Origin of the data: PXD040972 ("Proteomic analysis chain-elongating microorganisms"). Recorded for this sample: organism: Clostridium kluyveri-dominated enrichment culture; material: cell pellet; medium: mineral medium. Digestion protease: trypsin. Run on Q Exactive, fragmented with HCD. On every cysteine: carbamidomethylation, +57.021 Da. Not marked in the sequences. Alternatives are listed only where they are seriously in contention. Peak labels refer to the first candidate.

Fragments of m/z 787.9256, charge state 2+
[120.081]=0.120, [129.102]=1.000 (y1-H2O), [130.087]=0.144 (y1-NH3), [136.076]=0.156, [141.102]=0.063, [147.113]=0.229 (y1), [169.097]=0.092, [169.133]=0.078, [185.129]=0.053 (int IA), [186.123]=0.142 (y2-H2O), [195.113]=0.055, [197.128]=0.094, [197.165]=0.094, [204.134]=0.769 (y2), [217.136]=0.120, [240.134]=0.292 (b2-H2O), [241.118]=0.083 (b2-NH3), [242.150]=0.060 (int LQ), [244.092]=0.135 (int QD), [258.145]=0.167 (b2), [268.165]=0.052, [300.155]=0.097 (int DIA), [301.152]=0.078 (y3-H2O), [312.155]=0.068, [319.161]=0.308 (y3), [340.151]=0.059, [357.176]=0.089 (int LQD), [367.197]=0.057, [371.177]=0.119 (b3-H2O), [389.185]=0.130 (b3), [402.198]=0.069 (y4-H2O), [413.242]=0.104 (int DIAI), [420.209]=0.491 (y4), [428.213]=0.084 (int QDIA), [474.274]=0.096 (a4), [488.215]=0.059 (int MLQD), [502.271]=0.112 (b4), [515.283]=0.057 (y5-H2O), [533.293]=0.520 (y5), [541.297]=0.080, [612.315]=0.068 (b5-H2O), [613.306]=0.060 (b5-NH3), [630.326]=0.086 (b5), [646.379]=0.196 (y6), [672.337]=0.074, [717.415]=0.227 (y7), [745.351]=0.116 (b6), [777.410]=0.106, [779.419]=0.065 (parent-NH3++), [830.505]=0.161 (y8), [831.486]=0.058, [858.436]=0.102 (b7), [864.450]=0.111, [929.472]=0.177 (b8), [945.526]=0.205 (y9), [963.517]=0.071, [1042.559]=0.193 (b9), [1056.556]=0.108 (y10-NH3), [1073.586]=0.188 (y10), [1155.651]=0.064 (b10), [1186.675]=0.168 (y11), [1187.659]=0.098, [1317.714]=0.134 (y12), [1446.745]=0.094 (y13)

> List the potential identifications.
{"KEMLQDIAILTDGK": "99%"}